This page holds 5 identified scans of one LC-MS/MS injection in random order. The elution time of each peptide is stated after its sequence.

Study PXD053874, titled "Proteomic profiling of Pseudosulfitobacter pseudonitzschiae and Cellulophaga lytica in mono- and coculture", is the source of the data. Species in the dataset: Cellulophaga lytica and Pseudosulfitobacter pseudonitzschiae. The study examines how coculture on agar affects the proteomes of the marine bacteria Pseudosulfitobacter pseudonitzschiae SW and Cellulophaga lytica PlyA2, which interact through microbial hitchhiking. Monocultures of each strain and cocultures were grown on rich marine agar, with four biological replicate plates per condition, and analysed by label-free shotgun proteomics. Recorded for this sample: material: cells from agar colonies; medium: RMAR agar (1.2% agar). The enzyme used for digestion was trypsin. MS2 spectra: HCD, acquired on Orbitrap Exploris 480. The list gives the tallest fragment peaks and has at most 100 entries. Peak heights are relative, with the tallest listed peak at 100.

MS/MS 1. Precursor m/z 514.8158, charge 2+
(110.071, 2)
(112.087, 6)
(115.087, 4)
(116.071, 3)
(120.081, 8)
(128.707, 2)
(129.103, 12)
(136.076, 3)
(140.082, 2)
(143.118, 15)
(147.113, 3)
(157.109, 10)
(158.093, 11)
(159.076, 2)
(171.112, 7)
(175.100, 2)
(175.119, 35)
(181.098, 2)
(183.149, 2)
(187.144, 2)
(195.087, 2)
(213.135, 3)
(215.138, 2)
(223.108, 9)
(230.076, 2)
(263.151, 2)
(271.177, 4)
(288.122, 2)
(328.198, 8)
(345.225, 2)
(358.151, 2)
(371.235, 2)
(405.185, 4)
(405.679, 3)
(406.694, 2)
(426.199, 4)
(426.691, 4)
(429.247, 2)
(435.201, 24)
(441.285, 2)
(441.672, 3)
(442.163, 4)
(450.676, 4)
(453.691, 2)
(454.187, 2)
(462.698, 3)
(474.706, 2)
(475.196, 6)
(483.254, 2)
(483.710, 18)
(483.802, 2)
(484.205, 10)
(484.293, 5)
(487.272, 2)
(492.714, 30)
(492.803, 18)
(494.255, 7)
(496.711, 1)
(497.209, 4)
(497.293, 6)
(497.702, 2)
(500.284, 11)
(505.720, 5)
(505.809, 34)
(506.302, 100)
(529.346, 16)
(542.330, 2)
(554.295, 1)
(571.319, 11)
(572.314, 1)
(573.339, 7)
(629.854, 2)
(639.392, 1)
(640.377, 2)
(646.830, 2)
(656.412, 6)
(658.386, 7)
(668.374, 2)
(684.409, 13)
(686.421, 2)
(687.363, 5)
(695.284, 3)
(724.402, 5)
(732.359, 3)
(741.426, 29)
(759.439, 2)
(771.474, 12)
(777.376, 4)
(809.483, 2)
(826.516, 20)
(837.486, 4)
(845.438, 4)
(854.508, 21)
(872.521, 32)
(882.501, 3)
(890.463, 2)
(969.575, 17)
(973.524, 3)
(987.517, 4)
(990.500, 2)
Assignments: 112.087 = immonium R-NH3; 143.118 = int. LG-CO; 157.109 = y1-H2O; 158.093 = y1-NH3; 171.112 = int. LG; 175.119 = y1; 187.144 = int. TL-CO; 215.138 = int. TL; 271.177 = y2-NH3; 328.198 = y3-NH3; 345.225 = y3; 441.285 = y4-NH3; 483.254 = b4-NH3; 500.284 = b4; 505.809 = prec-H2O²⁺; 506.302 = prec-NH3²⁺; 529.346 = y5; 554.295 = b5-NH3; 571.319 = b5; 640.377 = y6-H2O; 656.412 = a6; 658.386 = y6; 684.409 = b6; 724.402 = b7-NH3; 741.426 = b7; 771.474 = y7; 826.516 = a8; 837.486 = b8-NH3; 854.508 = b8; 872.521 = y8
Putative peptide: RTLEALGLR
Reliability: 99%
tR = 21.9 min

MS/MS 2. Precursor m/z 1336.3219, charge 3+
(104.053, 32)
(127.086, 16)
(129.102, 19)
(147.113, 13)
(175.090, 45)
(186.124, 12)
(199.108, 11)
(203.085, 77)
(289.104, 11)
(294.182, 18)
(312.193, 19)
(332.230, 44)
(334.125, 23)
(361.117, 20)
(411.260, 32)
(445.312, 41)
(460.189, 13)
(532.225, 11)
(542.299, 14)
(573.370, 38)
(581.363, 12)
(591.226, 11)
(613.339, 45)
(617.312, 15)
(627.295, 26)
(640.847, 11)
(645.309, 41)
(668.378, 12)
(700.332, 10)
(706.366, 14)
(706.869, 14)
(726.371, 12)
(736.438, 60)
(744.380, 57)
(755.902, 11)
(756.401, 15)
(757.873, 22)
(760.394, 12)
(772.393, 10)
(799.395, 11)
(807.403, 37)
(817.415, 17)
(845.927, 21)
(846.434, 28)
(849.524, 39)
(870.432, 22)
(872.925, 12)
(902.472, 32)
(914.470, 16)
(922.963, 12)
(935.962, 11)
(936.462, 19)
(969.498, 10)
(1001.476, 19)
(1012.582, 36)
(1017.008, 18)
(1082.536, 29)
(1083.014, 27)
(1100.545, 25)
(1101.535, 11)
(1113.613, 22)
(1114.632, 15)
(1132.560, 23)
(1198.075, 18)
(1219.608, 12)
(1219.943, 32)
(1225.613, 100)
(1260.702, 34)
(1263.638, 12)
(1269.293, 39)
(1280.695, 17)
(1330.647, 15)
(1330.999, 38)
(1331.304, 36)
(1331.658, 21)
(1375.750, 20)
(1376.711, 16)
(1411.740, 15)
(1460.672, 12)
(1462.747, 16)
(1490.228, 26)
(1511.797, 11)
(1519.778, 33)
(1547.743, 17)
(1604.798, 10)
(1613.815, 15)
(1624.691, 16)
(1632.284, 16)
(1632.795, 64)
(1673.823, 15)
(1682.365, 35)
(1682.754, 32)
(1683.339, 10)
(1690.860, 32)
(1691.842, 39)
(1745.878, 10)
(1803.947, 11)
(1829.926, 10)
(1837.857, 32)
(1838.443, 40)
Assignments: 104.053 = immonium M; 129.102 = y1-H2O; 147.113 = y1; 175.090 = a2; 186.124 = int. GK; 199.108 = int. PT; 203.085 = b2; 294.182 = int. PTL-H2O; 312.193 = int. PTL; 332.230 = y3; 334.125 = b3; 361.117 = int. MND; 411.260 = int. PTLV; 445.312 = y4; 460.189 = int. VMND; 532.225 = b5; 573.370 = y5; 581.363 = int. PTLVGL; 617.312 = a6; 627.295 = b6-H2O; 645.309 = b6; 726.371 = b7-H2O; 736.438 = y6; 744.380 = b7; 757.873 = b14²⁺; 760.394 = y13²⁺; 807.403 = b15²⁺; 817.415 = y14²⁺; 845.927 = y15²⁺; 846.434 = y15²⁺ iso1; 849.524 = y7; 872.925 = b16²⁺; 902.472 = y16²⁺; 914.470 = b9; 1012.582 = y8; 1017.008 = y18²⁺; 1082.536 = y19²⁺; 1113.613 = y9; 1260.702 = y10; 1330.647 = prec-NH3³⁺; 1375.750 = y11; 1462.747 = y12; 1519.778 = y13; 1613.815 = b15; 1632.284 = y29²⁺; 1673.823 = y15-NH3; 1690.860 = y15; 1803.947 = y16
Putative peptide: AMMPTLVGLDKENNVMVMNDLGNGSDFTYLYQLGKK
Reliability: 99%
tR = 45.4 min

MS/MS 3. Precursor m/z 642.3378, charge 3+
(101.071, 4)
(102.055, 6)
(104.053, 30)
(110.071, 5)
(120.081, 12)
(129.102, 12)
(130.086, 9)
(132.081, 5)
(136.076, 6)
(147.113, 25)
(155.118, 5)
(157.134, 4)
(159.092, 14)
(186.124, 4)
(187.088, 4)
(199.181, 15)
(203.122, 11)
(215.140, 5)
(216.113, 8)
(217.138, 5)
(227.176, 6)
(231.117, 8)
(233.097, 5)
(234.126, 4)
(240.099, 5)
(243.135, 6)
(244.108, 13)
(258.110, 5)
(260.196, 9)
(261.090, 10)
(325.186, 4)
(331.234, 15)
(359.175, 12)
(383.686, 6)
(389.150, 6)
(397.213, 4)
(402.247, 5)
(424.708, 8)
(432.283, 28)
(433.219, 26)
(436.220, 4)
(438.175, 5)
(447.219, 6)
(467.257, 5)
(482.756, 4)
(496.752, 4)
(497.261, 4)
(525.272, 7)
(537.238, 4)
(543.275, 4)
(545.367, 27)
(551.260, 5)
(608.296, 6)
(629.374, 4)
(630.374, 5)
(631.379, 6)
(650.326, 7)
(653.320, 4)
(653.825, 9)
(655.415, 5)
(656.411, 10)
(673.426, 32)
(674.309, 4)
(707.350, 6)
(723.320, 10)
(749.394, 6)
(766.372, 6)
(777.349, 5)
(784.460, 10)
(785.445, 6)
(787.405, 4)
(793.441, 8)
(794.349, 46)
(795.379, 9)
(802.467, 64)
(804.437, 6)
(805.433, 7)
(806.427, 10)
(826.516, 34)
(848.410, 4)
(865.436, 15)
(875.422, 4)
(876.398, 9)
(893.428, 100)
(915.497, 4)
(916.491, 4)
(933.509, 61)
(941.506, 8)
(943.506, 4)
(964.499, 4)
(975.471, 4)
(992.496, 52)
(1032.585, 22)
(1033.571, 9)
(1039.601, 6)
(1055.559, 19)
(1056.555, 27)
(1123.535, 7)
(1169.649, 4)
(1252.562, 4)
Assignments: 101.071 = immonium Q; 102.055 = immonium E; 104.053 = immonium M; 110.071 = immonium H; 129.102 = y1-H2O; 130.086 = y1-NH3; 147.113 = y1; 159.092 = immonium W; 203.122 = int. VM-CO; 215.140 = int. LT; 216.113 = a2; 231.117 = int. VM; 233.097 = int. ME-CO; 240.099 = int. EQ-H2O; 244.108 = b2; 258.110 = int. EQ; 260.196 = y2; 261.090 = int. ME; 331.234 = y3; 389.150 = int. MEQ; 432.283 = y4; 438.175 = int. NHDA; 447.219 = b8²⁺; 467.257 = y8²⁺; 496.752 = b9²⁺; 545.367 = y5; 608.296 = b5; 655.415 = y6-H2O; 673.426 = y6; 723.320 = b6; 784.460 = y7-H2O; 785.445 = y7-NH3; 802.467 = y7; 865.436 = a8; 875.422 = b8-H2O; 876.398 = b8-NH3; 893.428 = b8; 915.497 = y8-H2O; 916.491 = y8-NH3; 933.509 = y8; 964.499 = a9; 975.471 = b9-NH3; 992.496 = b9; 1032.585 = y9; 1123.535 = b10
Putative peptide: GWLNHDAVVMEQLTAIK
Reliability: 99%
tR = 39.1 min

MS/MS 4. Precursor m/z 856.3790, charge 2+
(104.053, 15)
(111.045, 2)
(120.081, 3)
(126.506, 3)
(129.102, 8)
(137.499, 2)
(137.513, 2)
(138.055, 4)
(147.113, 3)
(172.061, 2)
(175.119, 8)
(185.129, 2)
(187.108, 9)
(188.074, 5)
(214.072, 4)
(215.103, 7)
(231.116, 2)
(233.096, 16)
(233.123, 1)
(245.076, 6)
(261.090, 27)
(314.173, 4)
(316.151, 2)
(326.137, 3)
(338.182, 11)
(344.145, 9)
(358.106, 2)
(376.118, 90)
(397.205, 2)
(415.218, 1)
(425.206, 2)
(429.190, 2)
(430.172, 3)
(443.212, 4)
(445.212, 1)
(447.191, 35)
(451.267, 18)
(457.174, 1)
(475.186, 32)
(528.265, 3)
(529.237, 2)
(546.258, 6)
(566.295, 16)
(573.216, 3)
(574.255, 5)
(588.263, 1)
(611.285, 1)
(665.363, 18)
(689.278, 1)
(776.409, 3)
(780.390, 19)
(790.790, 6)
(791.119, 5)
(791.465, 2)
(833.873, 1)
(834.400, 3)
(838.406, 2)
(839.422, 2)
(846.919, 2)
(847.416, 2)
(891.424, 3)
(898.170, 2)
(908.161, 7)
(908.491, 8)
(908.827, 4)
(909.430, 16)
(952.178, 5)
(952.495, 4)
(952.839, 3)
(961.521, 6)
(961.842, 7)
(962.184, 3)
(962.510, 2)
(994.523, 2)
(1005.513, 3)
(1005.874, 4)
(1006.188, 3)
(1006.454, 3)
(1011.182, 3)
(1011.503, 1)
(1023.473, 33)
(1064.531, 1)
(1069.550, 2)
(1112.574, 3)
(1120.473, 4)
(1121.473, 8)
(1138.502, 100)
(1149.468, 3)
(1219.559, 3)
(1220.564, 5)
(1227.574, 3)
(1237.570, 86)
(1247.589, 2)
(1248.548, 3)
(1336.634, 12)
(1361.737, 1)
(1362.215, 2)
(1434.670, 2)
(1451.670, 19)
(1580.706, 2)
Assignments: 104.053 = immonium M; 175.119 = y1; 187.108 = int. DV-CO; 215.103 = int. DV; 233.096 = a2; 245.076 = int. ED; 261.090 = b2; 314.173 = int. DVV; 326.137 = int. EDV-H2O; 338.182 = y2; 344.145 = int. EDV; 358.106 = b3-H2O; 376.118 = b3; 443.212 = int. EDVV; 447.191 = a4; 451.267 = y3; 457.174 = b4-H2O; 475.186 = b4; 546.258 = a5; 566.295 = y4; 574.255 = b5; 665.363 = y5; 689.278 = b6; 780.390 = y6; 891.424 = y7-H2O; 909.430 = y7; 1006.454 = y8-NH3; 1023.473 = y8; 1121.473 = y9-NH3; 1138.502 = y9; 1219.559 = y10-H2O; 1237.570 = y10; 1336.634 = y11; 1451.670 = y12; 1580.706 = y13
Putative peptide: MEDVVDNEDVDIYR
Reliability: 99%
tR = 28.6 min

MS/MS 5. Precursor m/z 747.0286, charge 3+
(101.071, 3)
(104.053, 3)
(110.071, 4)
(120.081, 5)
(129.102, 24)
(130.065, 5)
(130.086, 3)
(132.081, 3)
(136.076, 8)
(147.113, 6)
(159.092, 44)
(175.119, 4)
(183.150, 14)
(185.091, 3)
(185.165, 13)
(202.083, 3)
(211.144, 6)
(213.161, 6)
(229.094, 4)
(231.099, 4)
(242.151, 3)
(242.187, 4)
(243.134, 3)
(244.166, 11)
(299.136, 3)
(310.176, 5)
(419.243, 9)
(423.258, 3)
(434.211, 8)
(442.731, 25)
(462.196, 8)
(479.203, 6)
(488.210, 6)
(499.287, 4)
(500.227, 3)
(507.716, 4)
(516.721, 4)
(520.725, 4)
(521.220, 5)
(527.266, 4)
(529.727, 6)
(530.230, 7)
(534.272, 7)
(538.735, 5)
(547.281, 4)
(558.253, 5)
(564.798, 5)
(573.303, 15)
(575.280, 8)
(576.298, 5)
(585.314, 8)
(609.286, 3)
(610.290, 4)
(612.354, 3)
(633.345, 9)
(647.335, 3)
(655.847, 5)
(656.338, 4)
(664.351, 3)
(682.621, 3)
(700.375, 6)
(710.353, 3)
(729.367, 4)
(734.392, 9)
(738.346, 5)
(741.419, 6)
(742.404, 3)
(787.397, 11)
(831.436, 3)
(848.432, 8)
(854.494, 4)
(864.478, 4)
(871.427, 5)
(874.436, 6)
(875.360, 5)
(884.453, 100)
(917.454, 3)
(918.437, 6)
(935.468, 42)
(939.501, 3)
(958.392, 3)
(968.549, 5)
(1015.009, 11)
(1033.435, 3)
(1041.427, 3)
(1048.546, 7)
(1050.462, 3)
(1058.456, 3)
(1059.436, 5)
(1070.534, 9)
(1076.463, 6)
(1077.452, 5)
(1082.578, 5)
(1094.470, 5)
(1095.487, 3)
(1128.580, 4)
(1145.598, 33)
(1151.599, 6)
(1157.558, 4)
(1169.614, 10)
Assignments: 101.071 = a1; 104.053 = immonium M; 110.071 = immonium H; 120.081 = immonium F; 136.076 = immonium Y; 175.119 = y1; 419.243 = y3; 488.210 = b8-H2O²⁺; 500.227 = int. HFNT; 534.272 = y4; 538.735 = b9-H2O²⁺; 564.798 = y10-NH3²⁺; 573.303 = y10²⁺; 633.345 = y5; 734.392 = y6; 848.432 = y7; 875.360 = b7-NH3; 917.454 = y8-H2O; 918.437 = y8-NH3; 935.468 = y8; 1048.546 = y9; 1076.463 = b9-H2O; 1077.452 = b9-NH3; 1094.470 = b9; 1128.580 = y10-NH3; 1145.598 = y10
Putative peptide: QMYAHFNTTPISNTVDLMR
Reliability: 99%
Another precursor seems to contribute: LKEQLELNNSWPSNYLYK (3+), giving 147.113 = y1; 242.187 = b2; 310.176 = y2; 423.258 = y3; 499.287 = b4; 741.419 = b6; 787.397 = y6; 854.494 = b7; 884.453 = y7; 1070.534 = y8; 1157.558 = y9; 1169.614 = b10
tR = 33.5 min